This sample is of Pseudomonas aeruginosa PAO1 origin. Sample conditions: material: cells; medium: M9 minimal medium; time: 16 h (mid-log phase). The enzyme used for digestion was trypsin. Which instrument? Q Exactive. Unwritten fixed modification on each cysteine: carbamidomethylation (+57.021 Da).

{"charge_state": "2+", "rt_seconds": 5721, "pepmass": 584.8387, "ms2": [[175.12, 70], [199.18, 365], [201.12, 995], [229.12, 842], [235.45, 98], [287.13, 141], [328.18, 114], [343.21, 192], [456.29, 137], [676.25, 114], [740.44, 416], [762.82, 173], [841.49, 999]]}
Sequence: DLVTGQVIRPA
Match probability: 0.99
Formula: C51H89N15O16 | Theoretical neutral mass: 1167.6612 Da | Matched intensity: 82% | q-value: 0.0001 | Species: Pseudomonas aeruginosa | Neutral mass: 1167.663 Da
Peak identities: 201.12 (a2), 229.12 (b2), 287.13 (int. TGQ), 328.18 (b3), 343.21 (y3), 456.29 (y4), 740.44 (y7), 841.49 (y8)